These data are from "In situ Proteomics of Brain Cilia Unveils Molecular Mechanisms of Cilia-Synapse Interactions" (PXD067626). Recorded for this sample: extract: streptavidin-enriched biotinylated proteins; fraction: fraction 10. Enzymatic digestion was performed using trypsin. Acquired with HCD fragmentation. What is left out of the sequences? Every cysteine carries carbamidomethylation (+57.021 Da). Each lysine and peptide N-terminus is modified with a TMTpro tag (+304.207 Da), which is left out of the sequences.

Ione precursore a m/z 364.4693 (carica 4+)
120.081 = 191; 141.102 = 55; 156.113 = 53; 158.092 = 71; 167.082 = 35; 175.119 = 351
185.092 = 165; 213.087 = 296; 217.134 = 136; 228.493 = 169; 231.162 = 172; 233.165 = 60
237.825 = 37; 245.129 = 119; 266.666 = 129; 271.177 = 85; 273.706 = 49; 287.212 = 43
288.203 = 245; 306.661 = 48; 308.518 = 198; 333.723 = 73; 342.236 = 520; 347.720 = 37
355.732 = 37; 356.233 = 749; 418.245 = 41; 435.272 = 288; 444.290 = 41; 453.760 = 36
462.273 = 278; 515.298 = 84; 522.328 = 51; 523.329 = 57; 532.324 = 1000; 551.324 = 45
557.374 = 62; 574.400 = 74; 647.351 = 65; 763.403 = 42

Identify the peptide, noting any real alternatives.
* RLHPDPFLR - secure, 99%

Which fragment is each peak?
120.081: immonium F; 158.092: y1-17; 175.119: y1; 185.092: internal PD-28; 213.087: internal PD; 217.134: internal PF-28; 231.162: b1^2; 237.825: b3^3; 245.129: internal PF; 266.666: y4^2; 271.177: y2-17; 288.203: y2; 308.518: b5^3; 347.720: b3-17^2; 356.233: b3^2; 418.245: y3-17; 435.272: y3; 453.760: b5-17^2; 462.273: b5^2; 515.298: y4-17; 532.324: y4; 557.374: b2-17; 574.400: b2; 647.351: y5

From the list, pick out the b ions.
b1, b2, b3 and b5.